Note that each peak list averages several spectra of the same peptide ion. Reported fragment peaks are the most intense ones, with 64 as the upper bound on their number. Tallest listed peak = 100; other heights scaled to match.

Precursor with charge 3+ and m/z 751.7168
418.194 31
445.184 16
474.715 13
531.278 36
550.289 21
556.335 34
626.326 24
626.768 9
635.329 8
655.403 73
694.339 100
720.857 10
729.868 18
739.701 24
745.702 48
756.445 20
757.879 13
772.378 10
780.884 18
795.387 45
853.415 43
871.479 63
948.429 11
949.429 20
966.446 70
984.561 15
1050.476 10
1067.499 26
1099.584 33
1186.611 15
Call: KGGSLLVTDLDSTNGTYINER (0.99)
Calculated monoisotopic mass: 2252.1285 Da
Share of listed intensity explained: 90%
Cleavages seen: 12 of 20
Assigned peaks: 418.194: y3; 445.184: TDLD internal; 474.715: y8-H2O++; 531.278: y4; 550.289: b11++; 556.335: b6; 626.768: y11-NH3++; 635.329: b13-H2O++; 655.403: b7; 694.339: y5; 720.857: b15-H2O++; 729.868: b15++; 745.702: prec-H2O+++; 756.445: b8; 795.387: y6; 853.415: b17-NH3++; 871.479: b9; 948.429: y8-H2O; 949.429: y8-NH3; 966.446: y8; 984.561: b10; 1050.476: y9-NH3; 1067.499: y9; 1099.584: b11; 1186.611: b12

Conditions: Sample from Zea mays. Precursors were fragmented using CID.